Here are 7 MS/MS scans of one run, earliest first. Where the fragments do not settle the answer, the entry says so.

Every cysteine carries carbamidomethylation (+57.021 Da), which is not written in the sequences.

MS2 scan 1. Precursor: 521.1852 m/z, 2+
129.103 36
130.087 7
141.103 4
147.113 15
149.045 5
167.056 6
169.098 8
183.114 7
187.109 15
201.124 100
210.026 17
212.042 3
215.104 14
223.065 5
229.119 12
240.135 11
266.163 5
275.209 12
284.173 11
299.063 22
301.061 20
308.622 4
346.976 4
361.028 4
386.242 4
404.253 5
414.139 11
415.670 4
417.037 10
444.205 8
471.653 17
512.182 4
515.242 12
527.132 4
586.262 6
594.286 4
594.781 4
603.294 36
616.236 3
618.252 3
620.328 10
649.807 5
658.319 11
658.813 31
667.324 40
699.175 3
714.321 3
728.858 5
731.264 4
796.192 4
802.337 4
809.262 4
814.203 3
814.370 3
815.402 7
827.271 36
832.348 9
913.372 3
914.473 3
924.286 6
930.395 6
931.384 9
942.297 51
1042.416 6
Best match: no reliable match

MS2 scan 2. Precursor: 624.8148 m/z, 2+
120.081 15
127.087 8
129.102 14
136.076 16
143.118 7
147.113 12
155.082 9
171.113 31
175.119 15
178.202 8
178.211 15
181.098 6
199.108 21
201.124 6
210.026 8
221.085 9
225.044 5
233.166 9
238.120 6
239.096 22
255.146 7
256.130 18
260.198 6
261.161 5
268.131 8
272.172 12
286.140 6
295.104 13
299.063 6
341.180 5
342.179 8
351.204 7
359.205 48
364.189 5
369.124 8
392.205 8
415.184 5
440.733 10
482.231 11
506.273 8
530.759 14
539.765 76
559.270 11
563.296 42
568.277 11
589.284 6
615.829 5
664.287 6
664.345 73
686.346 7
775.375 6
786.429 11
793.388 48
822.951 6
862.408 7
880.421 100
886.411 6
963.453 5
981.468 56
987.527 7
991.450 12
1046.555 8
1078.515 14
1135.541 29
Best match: no reliable match

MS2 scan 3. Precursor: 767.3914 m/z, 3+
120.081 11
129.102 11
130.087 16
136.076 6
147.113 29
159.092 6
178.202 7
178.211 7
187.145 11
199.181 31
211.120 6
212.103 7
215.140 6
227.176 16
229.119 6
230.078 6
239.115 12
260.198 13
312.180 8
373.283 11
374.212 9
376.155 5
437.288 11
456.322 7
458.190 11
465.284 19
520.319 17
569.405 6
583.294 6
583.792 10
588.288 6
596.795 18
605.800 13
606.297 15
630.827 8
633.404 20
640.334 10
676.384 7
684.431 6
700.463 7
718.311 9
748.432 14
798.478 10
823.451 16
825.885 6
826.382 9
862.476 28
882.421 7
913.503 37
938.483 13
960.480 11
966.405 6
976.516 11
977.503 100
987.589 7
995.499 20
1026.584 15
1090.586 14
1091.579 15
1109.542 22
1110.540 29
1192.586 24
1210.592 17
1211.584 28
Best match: not identified

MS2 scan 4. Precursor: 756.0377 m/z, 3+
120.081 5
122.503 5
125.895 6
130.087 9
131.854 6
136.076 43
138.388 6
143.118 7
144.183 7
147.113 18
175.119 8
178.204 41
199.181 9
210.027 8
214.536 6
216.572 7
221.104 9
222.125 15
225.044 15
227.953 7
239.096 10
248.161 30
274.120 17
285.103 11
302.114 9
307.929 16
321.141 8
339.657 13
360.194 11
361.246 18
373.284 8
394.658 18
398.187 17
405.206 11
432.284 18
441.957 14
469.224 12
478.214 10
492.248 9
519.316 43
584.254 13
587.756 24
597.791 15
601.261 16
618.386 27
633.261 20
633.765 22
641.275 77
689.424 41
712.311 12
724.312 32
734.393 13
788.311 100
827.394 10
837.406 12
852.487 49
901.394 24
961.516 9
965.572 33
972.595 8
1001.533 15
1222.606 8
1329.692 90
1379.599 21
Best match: unassigned

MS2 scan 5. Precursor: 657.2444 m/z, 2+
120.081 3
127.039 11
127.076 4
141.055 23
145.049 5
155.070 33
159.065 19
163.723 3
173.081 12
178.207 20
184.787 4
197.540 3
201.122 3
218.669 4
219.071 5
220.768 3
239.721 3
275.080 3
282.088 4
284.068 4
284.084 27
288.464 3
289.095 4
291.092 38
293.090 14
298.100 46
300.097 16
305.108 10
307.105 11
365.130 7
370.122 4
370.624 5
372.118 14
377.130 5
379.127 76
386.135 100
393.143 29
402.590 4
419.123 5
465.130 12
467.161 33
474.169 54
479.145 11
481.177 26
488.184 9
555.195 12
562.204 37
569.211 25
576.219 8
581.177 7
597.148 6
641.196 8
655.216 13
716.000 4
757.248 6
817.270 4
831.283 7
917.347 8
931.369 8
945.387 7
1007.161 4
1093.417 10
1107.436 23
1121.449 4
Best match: not identified

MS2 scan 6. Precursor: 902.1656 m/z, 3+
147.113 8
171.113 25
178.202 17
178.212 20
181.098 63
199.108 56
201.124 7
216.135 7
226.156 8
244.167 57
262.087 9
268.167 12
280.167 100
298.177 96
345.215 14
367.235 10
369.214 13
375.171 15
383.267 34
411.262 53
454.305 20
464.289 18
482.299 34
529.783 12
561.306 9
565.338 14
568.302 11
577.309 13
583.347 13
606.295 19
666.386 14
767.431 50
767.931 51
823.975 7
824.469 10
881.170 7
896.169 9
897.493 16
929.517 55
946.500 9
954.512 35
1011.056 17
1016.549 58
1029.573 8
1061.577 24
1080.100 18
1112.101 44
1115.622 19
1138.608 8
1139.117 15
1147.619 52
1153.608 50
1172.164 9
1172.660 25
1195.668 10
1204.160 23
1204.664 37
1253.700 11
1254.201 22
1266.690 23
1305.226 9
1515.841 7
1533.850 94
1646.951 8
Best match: no peptide assigned

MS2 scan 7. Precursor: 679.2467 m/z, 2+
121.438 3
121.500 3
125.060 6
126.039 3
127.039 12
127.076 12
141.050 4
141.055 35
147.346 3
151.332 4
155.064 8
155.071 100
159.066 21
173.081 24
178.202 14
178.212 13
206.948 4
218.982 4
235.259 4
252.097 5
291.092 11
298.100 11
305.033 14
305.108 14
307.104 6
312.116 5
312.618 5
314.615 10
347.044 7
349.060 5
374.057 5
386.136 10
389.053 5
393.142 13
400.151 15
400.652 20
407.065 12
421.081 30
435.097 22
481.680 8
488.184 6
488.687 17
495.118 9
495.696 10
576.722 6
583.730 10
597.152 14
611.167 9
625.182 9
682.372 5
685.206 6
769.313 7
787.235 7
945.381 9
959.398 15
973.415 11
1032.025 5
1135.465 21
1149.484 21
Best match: no confident match

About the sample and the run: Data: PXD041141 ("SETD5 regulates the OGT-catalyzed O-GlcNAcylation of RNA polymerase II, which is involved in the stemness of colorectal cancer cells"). This sample is of Homo sapiens origin. Conditions of this sample: material: cells; genotype: overexpression of Flag-tagged SETD5 and OGT; treatment: Thiamet-G (OGA inhibitor); extract: anti-FLAG immunoprecipitation, SETD5 gel band in-gel tryptic digest. The protease here was trypsin. Mass spectrometer Orbitrap Fusion Lumos, fragmentation HCD.